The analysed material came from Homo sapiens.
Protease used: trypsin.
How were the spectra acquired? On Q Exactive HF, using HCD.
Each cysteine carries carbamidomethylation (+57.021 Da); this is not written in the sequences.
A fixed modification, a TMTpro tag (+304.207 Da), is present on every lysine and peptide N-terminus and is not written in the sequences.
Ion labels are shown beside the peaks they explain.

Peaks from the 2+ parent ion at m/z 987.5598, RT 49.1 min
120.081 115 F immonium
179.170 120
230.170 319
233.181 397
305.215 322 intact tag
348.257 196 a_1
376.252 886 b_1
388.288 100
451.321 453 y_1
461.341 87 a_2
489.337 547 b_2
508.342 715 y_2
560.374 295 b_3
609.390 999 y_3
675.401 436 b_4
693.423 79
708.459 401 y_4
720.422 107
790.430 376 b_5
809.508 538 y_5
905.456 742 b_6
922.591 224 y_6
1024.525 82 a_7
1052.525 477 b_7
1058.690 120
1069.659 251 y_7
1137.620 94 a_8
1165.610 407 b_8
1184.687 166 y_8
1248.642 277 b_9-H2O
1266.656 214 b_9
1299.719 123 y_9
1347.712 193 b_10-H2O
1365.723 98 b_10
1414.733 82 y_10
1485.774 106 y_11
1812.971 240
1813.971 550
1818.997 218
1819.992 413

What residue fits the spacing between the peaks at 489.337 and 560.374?
Between the peaks lies a gap of 71.037, matching alanine (A), for which the residue mass is 71.037.

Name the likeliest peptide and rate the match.
ALADDDFLTVTGK (prob. 0.99)

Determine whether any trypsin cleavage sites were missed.
There are none.